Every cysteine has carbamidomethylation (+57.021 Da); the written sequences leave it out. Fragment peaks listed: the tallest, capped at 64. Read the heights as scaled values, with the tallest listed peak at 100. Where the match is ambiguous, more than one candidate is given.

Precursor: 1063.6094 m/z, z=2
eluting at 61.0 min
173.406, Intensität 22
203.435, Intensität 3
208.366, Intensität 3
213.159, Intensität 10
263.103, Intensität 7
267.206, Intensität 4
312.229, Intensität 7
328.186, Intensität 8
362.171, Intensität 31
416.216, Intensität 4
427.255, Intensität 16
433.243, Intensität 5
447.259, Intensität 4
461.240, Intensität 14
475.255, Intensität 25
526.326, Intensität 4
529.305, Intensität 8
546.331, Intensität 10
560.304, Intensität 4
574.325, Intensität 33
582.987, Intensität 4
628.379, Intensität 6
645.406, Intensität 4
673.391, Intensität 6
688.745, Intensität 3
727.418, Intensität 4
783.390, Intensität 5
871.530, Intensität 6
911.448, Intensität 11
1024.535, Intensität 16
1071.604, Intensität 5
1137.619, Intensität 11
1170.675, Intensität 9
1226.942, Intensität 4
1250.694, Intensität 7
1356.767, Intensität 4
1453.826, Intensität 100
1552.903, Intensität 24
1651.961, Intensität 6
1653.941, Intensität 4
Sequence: FDVLVVPSVVAEAEQIILGK (probable)
Calculated mass: 2125.2035 Da | Mass error: +0.4 ppm | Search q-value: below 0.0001 | Source protein: Bifunctional purine biosynthesis protein PurH (purH, A0A0D8FSY9) | Species: Ferrimicrobium acidiphilum | Precursor neutral mass: 2125.204 Da | Order not fixed by the main ion series: F1-D2, S8-V9, A11-E12, A13-K20
Marked peaks: y14+ at 1453.83; b5+ at 574.33; b3+ at 362.17; b4+ at 475.26; y15+ at 1552.90; int. DVLV at 427.26; a5+ at 546.33; int. VL at 213.16; y11+ at 1170.68; int. DVL at 328.19; int. VLV at 312.23; b2+ at 263.10; y8+ at 871.53; b6+ at 673.39; y16+ at 1651.96; y10+ at 1071.60; y14++ at 727.42; y13+ at 1356.77; a4+ at 447.26

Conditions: The biological material was derived from Ferrimicrobium acidiphilum DSM 19497. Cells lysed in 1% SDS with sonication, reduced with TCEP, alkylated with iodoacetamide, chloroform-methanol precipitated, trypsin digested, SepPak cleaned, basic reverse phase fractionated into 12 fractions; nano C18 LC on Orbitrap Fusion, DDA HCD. The sample: strain: DSM 19497; material: cells. Digestion was done with trypsin. Acquisition details: instrument Orbitrap Fusion, fragmentation HCD.